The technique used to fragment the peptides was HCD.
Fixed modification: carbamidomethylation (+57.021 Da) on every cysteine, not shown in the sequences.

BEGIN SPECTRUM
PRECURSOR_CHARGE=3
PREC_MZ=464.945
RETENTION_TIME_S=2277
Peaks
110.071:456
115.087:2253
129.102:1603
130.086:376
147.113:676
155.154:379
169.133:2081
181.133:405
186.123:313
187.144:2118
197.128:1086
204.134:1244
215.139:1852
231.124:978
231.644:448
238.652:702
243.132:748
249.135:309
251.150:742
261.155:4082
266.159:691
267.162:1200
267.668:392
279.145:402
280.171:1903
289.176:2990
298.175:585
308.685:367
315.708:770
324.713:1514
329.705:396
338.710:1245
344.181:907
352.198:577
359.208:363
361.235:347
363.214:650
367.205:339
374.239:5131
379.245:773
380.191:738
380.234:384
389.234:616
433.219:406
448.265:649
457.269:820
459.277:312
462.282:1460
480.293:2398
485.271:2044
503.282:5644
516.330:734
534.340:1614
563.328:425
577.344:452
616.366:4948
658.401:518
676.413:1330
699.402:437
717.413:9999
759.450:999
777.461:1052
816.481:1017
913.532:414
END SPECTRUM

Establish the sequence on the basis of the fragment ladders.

The neutral mass calculated from the precursor m/z 464.945 and charge 3+ is 1391.813 Da.

y-ion series, C-terminus onward, starting at 19.018 (water plus a proton):
y1 147.113: +128.095 = K
y2 204.134: +57.021 = G
y3 261.155: +57.021 = G
y4 374.239: +113.084 = L/I
y5 503.282: +129.043 = E
y6 616.366: +113.084 = L/I
y7 717.413: +101.047 = T
y8 816.481: +99.068 = V
y9 913.532: +97.051 = P
MH+ exceeds the last y ion by 479.29, corresponding to an open gap

b ions: N-terminus first, starting mass one proton (1.007):
b2 266.159: +265.152 = possibly H + K
b3 379.245: +113.086 = L/I
b4 480.293: +101.048 = T
b5 577.344: +97.051 = P
b6 676.413: +99.069 = V
b7 777.461: +101.048 = T

Sequence with mass gaps: {265.152}LTPVTLELGGK. Mass does not tell L from I, so L stands for either.

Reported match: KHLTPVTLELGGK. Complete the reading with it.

- KH: calculated 265.154, observed 265.152
Total: 1391.814 Da calculated, 1391.813 Da from the precursor.

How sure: firm
Fragment ions:
imm. H: 110.071
y1-H2O: 129.102
y1-NH3: 130.086
y1: 147.113
internal-PV-CO: 169.133
y2-H2O: 186.123
internal-LT-CO: 187.144
internal-PV: 197.128
y2: 204.134
internal-LT: 215.139
b4-H2O(2+): 231.644
internal-LE: 243.132
b2-NH3: 249.135
internal-HL: 251.150
y3: 261.155
b2: 266.159
b5-H2O(2+): 280.171
b5(2+): 289.176
internal-TPV: 298.175
y6(2+): 308.685
b6-H2O(2+): 329.705
b6(2+): 338.710
internal-TLE: 344.181
internal-HLT: 352.198
y7(2+): 359.208
b3-H2O: 361.235
y4: 374.239
b3: 379.245
b7(2+): 389.234
y9-H2O(2+): 448.265
y9(2+): 457.269
b4-H2O: 462.282
b4: 480.293
y5-H2O: 485.271
y5: 503.282
b5: 577.344
y6: 616.366
b6-H2O: 658.401
b6: 676.413
y7-H2O: 699.402
y7: 717.413
b7-H2O: 759.450
b7: 777.461
y8: 816.481
y9: 913.532